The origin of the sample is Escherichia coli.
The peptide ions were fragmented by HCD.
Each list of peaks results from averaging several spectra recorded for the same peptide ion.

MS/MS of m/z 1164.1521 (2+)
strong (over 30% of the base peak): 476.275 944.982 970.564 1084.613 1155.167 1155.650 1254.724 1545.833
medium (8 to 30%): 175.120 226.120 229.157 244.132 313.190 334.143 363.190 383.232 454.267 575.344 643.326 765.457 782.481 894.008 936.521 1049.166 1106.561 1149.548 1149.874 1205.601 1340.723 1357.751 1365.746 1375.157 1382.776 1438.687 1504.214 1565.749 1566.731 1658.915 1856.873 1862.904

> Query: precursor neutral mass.
By the relation M = (m/z − 1.00728) × 2, M is 2326.290 Da.

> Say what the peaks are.
int DK at 244.132 | b3 at 313.190 | y3 at 363.190 | y4 at 476.275 | y5 at 575.344 | b7-17 at 765.457 | b7 at 782.481 | y17^2 at 894.008 | y10 at 970.564 | y11 at 1084.613 | parent-18^2 at 1155.167 | parent-17^2 at 1155.650 | y13 at 1254.724 | b12-17 at 1340.723 | b12 at 1357.751 | y14-17 at 1365.746 | y14 at 1382.776 | y15 at 1545.833 | y16 at 1658.915

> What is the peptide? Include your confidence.
QALLDKIYQGLNPGGALVLSEK
Match confidence: high, 99%
Lower-ranked matches: nothing close